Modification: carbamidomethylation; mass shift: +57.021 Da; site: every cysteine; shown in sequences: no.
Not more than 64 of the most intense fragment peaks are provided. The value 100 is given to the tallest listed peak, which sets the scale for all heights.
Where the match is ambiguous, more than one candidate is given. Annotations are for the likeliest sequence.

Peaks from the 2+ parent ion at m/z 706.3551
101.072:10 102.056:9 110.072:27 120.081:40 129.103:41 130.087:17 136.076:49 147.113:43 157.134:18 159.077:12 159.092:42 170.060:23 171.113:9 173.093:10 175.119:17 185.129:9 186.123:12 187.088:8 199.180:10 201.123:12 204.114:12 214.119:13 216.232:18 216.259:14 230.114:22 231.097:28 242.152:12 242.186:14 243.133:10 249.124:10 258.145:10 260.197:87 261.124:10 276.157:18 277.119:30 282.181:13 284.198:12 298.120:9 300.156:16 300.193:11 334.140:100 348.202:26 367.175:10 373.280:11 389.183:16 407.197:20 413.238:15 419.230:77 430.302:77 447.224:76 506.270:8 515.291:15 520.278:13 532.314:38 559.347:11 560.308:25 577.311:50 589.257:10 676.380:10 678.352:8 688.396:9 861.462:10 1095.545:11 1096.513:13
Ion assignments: 230.11: y2+ +PN; 367.18: y3+ +H; 577.31: y5+ +PL; 676.38: y6+ +V; 861.46: y8+ +NA; 159.08: b2+ +AS; 110.07: imm. H; 120.08: imm. F
Proposed peptide: ASGTSFNAVPLHPN (medium, 80%); alternatively something else (very low, 20%)

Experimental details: Species in the dataset: Homo sapiens and Mus musculus. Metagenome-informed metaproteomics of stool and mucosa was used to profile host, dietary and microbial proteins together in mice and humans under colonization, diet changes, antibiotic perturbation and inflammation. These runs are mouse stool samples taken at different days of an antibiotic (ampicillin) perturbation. The protease here was trypsin. Precursors were fragmented using HCD.